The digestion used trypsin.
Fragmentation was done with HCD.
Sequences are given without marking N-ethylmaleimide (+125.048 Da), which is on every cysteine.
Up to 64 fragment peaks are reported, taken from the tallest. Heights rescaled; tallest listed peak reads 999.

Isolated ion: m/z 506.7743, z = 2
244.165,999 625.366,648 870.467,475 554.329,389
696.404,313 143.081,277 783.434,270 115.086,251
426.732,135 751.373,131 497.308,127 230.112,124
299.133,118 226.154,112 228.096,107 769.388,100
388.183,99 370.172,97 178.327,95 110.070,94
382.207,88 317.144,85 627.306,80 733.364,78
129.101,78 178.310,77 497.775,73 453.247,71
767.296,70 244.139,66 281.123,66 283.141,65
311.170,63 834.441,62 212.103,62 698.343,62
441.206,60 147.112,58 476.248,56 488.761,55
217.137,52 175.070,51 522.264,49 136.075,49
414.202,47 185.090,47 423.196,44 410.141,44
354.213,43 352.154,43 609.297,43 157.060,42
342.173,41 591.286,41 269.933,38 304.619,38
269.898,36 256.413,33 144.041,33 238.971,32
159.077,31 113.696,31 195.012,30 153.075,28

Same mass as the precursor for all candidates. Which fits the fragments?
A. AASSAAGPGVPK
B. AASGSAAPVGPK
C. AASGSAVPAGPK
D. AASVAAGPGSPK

A fits best.

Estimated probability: 99%
What each peak is:
  115.086 a2
  129.101 y1-H2O
  143.081 b2
  147.112 y1
  157.060 int SS-H2O
  159.077 int AS
  175.070 int SS
  212.103 b3-H2O
  226.154 y2-H2O
  230.112 b3
  244.165 y2
  283.141 int AGPG
  299.133 b4-H2O
  311.170 int GPGV
  317.144 b4
  370.172 b5-H2O
  388.183 b5
  426.732 y10-H2O++
  441.206 b6-H2O
  497.308 y5
  497.775 prec-H2O++
  554.329 y6
  625.366 y7
  696.404 y8
  751.373 b10-H2O
  769.388 b10
  783.434 y9
  870.467 y10